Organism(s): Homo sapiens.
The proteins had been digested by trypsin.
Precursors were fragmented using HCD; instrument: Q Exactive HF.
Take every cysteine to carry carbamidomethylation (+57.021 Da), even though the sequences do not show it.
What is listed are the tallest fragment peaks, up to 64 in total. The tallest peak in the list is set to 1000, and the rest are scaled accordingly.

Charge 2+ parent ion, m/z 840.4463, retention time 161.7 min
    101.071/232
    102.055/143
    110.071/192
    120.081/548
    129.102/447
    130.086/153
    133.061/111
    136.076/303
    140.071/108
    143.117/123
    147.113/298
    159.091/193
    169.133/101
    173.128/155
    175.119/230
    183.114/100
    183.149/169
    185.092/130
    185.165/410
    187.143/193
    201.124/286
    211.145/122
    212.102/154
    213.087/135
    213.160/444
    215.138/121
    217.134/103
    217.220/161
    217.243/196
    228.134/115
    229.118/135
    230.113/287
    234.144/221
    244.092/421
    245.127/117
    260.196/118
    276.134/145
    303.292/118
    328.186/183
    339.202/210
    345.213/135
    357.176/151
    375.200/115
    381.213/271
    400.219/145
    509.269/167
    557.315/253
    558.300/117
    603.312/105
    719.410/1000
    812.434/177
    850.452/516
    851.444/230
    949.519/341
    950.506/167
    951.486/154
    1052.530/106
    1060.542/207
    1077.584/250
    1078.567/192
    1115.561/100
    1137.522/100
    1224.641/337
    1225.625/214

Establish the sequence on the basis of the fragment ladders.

Taking the precursor at m/z 840.4463 with its charge of 2+, we get a neutral mass of 1678.878 Da.

Reading the y ions from the C-terminus, with water plus a proton (19.018) as the start:
y1 147.113: +128.095 = K
y2 234.144: +87.031 = S
y3 381.213: +147.069 = F
y4 509.269: +128.056 = Q
y6 719.410: +210.141 = perhaps L/I + P (order unknown)
y7 850.452: +131.042 = M
y8 949.519: +99.067 = V
y9 1077.584: +128.065 = Q
y10 1224.641: +147.057 = F
Delta mass, final y ion to intact peptide (MH+): 455.24 = unidentified residues

b ions read from the N-terminal end; the starting point is a proton (1.007):
b2 213.160: +212.153 = perhaps L/I + V (order unknown)
b3 328.186: +115.026 = D
b5 603.312: +275.126 = perhaps F + Q, or K + M(+15.99) (order unknown)

From b 328.186, y 1224.641 and the neutral mass: 128.07 = Q

That gives {212.153}DQFQVM{210.141}QFSK; these steps do not settle the rest.

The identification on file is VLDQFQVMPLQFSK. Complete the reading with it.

The gap of 212.153 is VL, calculated 212.152.
The gap of 210.141 is PL, calculated 210.137.
Total: 1678.875 Da calculated, 1678.878 Da from the precursor.

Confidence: 99%
Fragment assignments:
| m/z | ion |
|---|---|
| 101.07 | imm(Q) |
| 120.08 | imm(F) |
| 129.10 | y1-H2O |
| 130.09 | y1-NH3 |
| 147.11 | y1 |
| 183.15 | int. PL-CO |
| 185.17 | a2 |
| 201.12 | int. LD-CO |
| 211.15 | int. PL |
| 213.16 | b2 |
| 228.13 | int. QV |
| 229.12 | int. LD |
| 234.14 | y2 |
| 244.09 | int. DQ |
| 276.13 | int. QF |
| 328.19 | b3 |
| 339.20 | int. PLQ |
| 357.18 | int. LDQ |
| 375.20 | int. FQV |
| 381.21 | y3 |
| 509.27 | y4 |
| 603.31 | b5 |
| 719.41 | y6 |
| 812.43 | b7-H2O |
| 850.45 | y7 |
| 949.52 | y8 |
| 1060.54 | y9-NH3 |
| 1077.58 | y9 |
| 1224.64 | y10 |